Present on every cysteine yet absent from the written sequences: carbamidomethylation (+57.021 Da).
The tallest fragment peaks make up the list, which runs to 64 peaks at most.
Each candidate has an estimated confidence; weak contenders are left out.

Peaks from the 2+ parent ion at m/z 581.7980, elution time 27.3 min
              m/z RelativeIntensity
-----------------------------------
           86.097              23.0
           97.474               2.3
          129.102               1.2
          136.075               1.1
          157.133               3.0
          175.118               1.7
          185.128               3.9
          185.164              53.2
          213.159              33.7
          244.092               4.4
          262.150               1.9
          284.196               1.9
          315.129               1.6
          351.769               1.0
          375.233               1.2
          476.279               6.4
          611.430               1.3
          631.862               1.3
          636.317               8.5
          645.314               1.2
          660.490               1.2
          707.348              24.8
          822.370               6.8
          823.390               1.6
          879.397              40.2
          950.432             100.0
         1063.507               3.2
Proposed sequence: VLAGDACTISR (firm)
Monoisotopic mass: 1161.5812 Da
Error: +0.2 ppm
From protein: SWIRM domain-containing protein (GSPATT00006560001, A0C5J4)
Taxon: Paramecium tetraurelia
Precursor neutral mass: 1161.581 Da
Residues whose order the peaks leave open: none
Ions assigned: 86.097: Imm-L/I, 157.133: internal-LA-CO, 175.118: y1, 185.128: internal-LA, 185.164: a2, 213.159: b2, 244.092: internal-AGD, 262.150: y2, 284.196: b3, 315.129: internal-AGDA, 375.233: y3, 476.279: y4, 636.317: y5, 707.348: y6, 822.370: y7, 879.397: y8, 950.432: y9, 1063.507: y10

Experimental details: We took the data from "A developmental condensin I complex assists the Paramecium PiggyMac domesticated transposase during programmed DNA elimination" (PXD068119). organism=Paramecium tetraurelia. The digesting enzyme was trypsin. Analysis was carried out on timsTOF Pro 2.